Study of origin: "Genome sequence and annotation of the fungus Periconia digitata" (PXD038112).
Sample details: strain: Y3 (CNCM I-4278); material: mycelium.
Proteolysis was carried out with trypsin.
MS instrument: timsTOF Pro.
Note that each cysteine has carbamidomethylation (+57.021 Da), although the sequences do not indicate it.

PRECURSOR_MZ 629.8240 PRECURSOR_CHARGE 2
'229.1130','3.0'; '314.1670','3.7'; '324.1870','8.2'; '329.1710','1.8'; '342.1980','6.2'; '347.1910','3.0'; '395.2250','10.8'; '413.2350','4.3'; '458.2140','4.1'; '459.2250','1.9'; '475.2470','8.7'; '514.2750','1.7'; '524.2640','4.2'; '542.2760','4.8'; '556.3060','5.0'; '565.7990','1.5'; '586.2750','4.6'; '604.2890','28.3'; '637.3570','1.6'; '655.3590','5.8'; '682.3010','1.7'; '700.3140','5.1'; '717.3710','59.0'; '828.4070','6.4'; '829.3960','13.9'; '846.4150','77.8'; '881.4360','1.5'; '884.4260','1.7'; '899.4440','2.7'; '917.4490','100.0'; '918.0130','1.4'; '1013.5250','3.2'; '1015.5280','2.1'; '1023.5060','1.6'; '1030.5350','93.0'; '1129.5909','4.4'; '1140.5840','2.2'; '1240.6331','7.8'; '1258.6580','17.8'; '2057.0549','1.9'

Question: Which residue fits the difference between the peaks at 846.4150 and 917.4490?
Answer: The gap amounts to 71.0340; the matching residue is alanine (A) at residue mass 71.0371.

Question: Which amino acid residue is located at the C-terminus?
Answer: K = lysine.

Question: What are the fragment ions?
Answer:
  229.1130 b2
  314.1670 internal LAE
  324.1870 b3-H2O
  342.1980 b3
  347.1910 y3
  395.2250 b4-H2O
  413.2350 b4
  458.2140 y4-NH3
  459.2250 y8++
  475.2470 y4
  524.2640 b5-H2O
  542.2760 b5
  586.2750 y5-H2O
  604.2890 y5
  637.3570 b6-H2O
  655.3590 b6
  717.3710 y6
  828.4070 y7-H2O
  829.3960 y7-NH3
  846.4150 y7
  899.4440 y8-H2O
  917.4490 y8
  1030.5350 y9
  1129.5909 y10

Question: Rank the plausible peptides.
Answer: EVLAEIEQEAK
Estimated confidence: confident, 99%